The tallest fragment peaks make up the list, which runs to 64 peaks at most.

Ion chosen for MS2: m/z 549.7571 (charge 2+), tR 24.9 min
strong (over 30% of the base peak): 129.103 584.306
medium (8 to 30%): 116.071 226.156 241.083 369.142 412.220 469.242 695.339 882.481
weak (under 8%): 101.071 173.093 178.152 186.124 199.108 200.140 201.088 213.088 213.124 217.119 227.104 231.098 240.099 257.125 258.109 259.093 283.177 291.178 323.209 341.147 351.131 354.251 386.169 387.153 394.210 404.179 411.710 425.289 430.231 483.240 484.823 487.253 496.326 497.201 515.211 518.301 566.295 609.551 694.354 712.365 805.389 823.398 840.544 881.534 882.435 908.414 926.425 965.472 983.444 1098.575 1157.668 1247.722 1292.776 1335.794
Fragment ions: {"y1": 116.071, "y2": 173.093, "y4": 430.231, "y5": 487.253, "y6": 584.306, "y7": 712.365, "b2": 259.093, "b3": 387.153, "b4": 515.211, "b8": 926.425, "b9": 983.444, "y4-H2O": 412.220, "y5-H2O": 469.242, "y6-H2O": 566.295, "y7-H2O": 694.354, "y7-NH3": 695.339, "y8-NH3": 823.398, "y8-H2O 2+": 411.710, "b2-H2O": 241.083, "b3-H2O": 369.142, "b4-H2O": 497.201, "b8-H2O": 908.414, "a2": 231.098, "internal-GK": 186.124, "internal-EQ-H2O": 240.099, "internal-QQ": 257.125, "internal-EQ": 258.109, "internal-PGK": 283.177, "internal-EQQ": 386.169, "imm(Q)": 101.071}
Peptide candidates: {"EEQQPGKEGP": "99%"}
Modifications: none
Formula: C45H71N13O19
Error: +0.7 ppm
Explained intensity: 64%
Backbone bonds with an ion: 7 of 9
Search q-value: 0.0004
Species: Homo sapiens
Precursor neutral mass: 1097.500 Da
Residues the ladder does not order: K7-E8

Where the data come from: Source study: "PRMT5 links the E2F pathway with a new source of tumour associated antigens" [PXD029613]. The sample comes from Homo sapiens. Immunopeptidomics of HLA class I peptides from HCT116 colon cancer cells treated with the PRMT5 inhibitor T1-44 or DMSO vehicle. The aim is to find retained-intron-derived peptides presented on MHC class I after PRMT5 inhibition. Conditions of this sample: strain: HCT116; material: colon cancer cells. The peptides were measured without protease digestion. These spectra were measured on Orbitrap Fusion Lumos.